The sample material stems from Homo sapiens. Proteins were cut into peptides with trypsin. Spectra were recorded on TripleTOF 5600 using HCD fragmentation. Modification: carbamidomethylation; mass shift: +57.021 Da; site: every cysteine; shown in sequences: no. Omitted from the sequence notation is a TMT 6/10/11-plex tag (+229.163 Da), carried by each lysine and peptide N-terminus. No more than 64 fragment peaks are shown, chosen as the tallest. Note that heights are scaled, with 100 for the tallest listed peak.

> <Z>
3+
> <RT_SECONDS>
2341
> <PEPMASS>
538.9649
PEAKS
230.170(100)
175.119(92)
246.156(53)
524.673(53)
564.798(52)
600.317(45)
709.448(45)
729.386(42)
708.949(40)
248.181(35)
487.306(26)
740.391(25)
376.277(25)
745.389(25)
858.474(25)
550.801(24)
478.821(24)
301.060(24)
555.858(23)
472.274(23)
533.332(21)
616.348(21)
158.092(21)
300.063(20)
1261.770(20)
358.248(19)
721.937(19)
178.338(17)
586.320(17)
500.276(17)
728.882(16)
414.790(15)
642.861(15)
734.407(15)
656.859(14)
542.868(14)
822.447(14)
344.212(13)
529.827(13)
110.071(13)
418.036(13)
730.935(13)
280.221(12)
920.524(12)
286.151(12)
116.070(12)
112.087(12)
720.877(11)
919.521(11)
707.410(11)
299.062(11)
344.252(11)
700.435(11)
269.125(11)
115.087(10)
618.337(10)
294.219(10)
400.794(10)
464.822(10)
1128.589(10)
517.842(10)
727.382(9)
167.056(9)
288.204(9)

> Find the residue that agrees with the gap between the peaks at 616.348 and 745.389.
For a gap of 129.041, the match is glutamate (E), with residue mass 129.043.

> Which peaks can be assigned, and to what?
{"y1": 175.119, "y4": 487.306, "y5": 616.348, "y6": 745.389, "y7": 858.474, "b1": 344.212, "b2": 472.274, "b6++": 500.276, "b7": 1128.589, "b7++": 564.798, "b8++": 600.317, "b9++": 656.859, "y1-NH3": 158.092, "y2-NH3": 286.151, "y6-H2O": 727.382, "b4-NH3": 740.391, "imm(R-NH3)": 112.087, "intact tag": 230.170}

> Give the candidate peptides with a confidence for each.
{"NQERLEEALQR": "99%"}

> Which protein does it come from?
Laminin subunit alpha-5 (LAMA5, O15230), residues 2405 to 2415.

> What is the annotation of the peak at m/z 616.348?
The ion y5 gives the peak at m/z 616.348; it corresponds to the last 5 residues (EALQR), charge 1+.

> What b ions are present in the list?
b1, b2, b6, b7, b8 and b9.